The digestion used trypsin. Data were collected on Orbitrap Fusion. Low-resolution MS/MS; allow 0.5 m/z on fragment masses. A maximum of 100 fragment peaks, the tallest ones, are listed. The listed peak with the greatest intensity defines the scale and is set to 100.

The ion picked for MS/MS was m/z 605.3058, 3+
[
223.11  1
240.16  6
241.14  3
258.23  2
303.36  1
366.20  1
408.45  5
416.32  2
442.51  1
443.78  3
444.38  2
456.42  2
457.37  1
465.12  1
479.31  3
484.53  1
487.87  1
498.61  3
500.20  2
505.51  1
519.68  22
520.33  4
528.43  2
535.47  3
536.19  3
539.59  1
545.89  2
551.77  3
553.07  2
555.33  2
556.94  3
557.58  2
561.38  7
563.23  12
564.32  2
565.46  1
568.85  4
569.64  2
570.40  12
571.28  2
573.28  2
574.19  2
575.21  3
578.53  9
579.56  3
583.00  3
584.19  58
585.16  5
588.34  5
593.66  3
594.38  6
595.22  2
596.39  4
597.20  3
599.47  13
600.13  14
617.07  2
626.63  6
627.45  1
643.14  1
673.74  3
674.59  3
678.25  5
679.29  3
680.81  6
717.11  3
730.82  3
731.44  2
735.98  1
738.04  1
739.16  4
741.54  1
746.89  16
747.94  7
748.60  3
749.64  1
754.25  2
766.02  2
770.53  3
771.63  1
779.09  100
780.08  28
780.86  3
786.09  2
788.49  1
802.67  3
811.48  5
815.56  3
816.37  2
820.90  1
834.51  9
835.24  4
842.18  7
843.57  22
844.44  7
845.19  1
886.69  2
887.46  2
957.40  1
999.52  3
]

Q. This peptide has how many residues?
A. The peptide is 16 residues long.

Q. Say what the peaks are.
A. {"y5": 563.23, "y6 +D": 678.25, "y7 +H": 815.56, "y9++ +AA": 479.31, "y14++": 779.09, "y14+++": 519.68, "y15++ +E": 843.57, "b9": 999.52, "b10++ +H": 568.85, "y15-H2O++": 834.51, "b2-H2O": 240.16, "parent-H2O+++": 599.47, "y7 isotope": 816.37}

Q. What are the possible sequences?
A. KEPLNM(ox)QAAHDFIGAR 99%

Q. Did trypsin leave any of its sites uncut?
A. After K1; 1 in total.